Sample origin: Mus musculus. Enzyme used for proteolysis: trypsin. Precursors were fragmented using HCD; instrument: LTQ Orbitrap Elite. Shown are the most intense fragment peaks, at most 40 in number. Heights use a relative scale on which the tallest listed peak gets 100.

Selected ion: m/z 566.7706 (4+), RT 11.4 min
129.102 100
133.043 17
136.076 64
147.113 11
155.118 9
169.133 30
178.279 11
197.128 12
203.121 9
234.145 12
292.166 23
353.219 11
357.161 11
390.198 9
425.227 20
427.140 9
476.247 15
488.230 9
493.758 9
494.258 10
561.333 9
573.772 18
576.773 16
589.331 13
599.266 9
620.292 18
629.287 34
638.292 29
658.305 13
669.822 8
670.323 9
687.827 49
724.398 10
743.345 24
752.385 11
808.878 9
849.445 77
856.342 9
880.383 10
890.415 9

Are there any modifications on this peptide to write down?
Yes. Modification entry: carbamidomethylation on C5 and carbamidomethylation on C10.

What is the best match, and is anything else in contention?
YKPVC(cam)NQVEC(cam)HPYLNQSK
Confidence in the match: 0.99

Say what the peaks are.
129.10 y1-H2O; 133.04 imm. C(cam); 136.08 imm. Y; 147.11 y1; 169.13 PV-CO internal; 197.13 PV internal; 234.15 y2; 292.17 b2; 357.16 PVC(cam) internal; 425.23 y7²⁺; 427.14 EC(cam)H internal; 476.25 y4; 493.76 y8²⁺; 494.26 y8²⁺ 13C; 573.77 y9²⁺; 589.33 y5; 629.29 y10-H2O²⁺; 638.29 y10²⁺; 658.31 y16³⁺; 687.83 y11²⁺; 743.35 y12-NH3²⁺; 808.88 y13²⁺; 849.45 y7; 880.38 y14-NH3²⁺; 890.42 b7

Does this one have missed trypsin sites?
The peptide contains none.

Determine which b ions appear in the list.
b2 and b7.

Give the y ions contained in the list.
y1, y2, y4, y5, y7, y8, y9, y10, y11, y13 and y16.

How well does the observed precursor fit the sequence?
The theoretical m/z is 566.7701, which gives an error of +0.8 ppm.